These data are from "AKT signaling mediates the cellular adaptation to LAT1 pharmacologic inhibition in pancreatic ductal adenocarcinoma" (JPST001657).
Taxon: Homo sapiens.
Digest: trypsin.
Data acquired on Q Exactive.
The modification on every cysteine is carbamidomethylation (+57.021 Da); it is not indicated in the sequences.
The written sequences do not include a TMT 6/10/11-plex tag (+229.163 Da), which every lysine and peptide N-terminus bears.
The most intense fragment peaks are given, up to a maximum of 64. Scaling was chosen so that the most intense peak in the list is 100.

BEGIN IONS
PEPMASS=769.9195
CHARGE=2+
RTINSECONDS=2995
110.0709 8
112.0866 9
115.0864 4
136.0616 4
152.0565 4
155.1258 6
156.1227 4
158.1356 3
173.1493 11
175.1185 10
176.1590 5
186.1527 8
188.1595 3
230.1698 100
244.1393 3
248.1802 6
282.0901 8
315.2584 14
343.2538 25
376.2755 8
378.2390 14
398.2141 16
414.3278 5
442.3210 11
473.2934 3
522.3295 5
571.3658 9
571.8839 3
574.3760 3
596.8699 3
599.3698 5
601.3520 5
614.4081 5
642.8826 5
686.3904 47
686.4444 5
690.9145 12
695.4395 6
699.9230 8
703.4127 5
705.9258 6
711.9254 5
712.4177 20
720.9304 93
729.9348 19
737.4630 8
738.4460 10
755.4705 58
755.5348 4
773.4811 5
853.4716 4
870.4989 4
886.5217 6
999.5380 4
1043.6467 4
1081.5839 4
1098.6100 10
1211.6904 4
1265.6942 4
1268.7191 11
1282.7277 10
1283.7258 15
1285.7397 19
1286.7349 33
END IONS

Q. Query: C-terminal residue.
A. Arginine [R].

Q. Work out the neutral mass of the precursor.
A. Taking the proton mass 1.00728 off the m/z and then multiplying by 2 gives 1537.824 Da.

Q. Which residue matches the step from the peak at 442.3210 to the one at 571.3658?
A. With a residue mass of 129.0426, glutamate (E) matches the gap of 129.0448.

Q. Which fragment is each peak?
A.
175.1185,y1 +R
343.2538,b1 +L
442.3210,b2 +V
571.3658,b3 +E
686.3904,b4 +D
1043.6467,b5 +K
522.3295,b5 2+
599.3698,b7 2+ +PG
244.1393,y2-H3PO4
398.2141,y4-H3PO4
755.4705,y5-H3PO4
378.2390,y5-H3PO4 2+
870.4989,y6-H3PO4
999.5380,y7-H3PO4
1098.6100,y8-H3PO4
315.2584,a1
414.3278,a2
720.9304,prec-H3PO4 2+
473.2934,DK internal
112.0866,immonium R-NH3
230.1698,tag ion

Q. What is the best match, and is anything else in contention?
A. LVEDKPGS[+79.9663]R
Estimated probability: 99%
Alternative assignments: n/a